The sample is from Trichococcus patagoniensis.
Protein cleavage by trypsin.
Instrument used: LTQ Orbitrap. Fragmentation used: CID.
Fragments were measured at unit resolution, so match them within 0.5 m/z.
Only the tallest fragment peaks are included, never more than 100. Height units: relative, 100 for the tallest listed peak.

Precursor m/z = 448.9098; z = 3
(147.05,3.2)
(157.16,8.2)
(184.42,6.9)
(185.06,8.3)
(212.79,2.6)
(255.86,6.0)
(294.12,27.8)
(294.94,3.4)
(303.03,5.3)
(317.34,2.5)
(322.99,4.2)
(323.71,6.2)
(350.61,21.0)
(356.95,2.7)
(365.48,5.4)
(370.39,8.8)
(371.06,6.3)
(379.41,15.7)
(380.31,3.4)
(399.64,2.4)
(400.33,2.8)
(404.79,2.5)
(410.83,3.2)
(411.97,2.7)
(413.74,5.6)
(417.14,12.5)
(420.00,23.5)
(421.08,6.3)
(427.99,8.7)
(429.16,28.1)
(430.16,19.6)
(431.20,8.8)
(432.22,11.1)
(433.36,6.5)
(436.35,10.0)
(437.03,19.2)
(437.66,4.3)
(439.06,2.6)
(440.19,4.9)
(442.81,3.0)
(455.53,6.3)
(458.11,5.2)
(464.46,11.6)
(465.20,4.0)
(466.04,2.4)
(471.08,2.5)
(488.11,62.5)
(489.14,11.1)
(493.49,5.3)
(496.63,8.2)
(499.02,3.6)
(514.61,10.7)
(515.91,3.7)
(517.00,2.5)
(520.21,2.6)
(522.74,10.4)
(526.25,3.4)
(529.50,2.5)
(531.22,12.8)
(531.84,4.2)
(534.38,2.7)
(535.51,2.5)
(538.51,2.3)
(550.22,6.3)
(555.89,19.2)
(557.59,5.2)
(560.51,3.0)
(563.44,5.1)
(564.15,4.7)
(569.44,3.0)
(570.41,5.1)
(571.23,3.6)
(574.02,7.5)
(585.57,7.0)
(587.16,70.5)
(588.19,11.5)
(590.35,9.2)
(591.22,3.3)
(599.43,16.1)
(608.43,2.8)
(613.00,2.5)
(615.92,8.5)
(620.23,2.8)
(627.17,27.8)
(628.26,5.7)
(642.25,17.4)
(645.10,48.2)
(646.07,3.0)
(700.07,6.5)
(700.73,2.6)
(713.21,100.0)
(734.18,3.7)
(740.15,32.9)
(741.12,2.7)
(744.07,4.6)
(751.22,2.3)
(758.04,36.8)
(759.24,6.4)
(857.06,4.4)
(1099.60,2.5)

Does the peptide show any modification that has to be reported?
Modifications to report: none.

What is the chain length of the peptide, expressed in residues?
Residue count: 15.

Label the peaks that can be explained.
147.05: y1, 303.03: y3, 417.14: y4, 488.11: y5, 587.16: y6, 294.12: y6^2, 350.61: y7^2, 458.11: y10^2, 514.61: y11^2, 615.92: y13^2, 574.02: b7, 645.10: b8, 758.04: b9, 379.41: b9^2, 429.16: b10^2, 464.46: b11^2, 471.08: y5-NH3, 499.02: b6-H2O, 627.17: b8-H2O, 420.00: b10-H2O^2, 489.14: y5+i, 588.19: y6+i, 628.26: b8-H2O+i, 646.07: b8+i, 759.24: b9+i

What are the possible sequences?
{"GGSDISGAIVANGVK": "99%"}

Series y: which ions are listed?
y1, y3, y4, y5, y6, y7, y10, y11 and y13.

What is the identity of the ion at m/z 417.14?
mz=417.14; ion=y4; description=the last 4 residues (NGVK), charge 1+